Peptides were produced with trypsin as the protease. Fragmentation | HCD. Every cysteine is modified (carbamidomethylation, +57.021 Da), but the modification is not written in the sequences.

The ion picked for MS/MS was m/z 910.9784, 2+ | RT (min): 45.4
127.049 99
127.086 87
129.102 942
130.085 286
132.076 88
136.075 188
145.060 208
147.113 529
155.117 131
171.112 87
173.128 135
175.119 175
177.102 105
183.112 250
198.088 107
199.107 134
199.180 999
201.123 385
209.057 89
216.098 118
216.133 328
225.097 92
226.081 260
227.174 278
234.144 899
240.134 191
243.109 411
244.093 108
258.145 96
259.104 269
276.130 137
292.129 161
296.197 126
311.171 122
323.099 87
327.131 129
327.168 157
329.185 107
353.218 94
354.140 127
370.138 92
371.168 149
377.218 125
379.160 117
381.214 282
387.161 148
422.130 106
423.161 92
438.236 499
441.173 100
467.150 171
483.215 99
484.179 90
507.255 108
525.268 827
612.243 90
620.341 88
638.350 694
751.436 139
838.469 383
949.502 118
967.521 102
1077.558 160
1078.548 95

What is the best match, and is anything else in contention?
LLSGNQNQQSILSGFSK
How sure: almost certain, 99%

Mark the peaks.
127.049	SG-H2O internal
129.102	y1-H2O
130.085	y1-NH3
145.060	SG internal
147.113	y1
173.128	LS-CO internal
183.112	LS-H2O internal
198.088	QS-H2O internal
199.180	a2
201.123	LS internal
216.098	QS internal
216.133	y2-H2O
227.174	b2
234.144	y2
240.134	LSG-H2O internal
243.109	NQ internal
258.145	LSG internal
259.104	SGN internal
292.129	SGF internal
296.197	b3-H2O
311.171	QSI-H2O internal
329.185	QSI internal
353.218	b4-H2O
371.168	QNQ internal
379.160	SGFS internal
381.214	y3
387.161	SGNQ internal
438.236	y4
507.255	y5-H2O
525.268	y5
620.341	y6-H2O
638.350	y6
751.436	y7
838.469	y8
949.502	y9-NH3
1077.558	y10-NH3

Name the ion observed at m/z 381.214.
The ion y3 gives the peak at m/z 381.214; it corresponds to the last 3 residues (FSK), charge 1+.

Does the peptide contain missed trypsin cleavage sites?
It has none.

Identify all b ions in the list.
b2.

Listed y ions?
y1, y2, y3, y4, y5, y6, y7 and y8.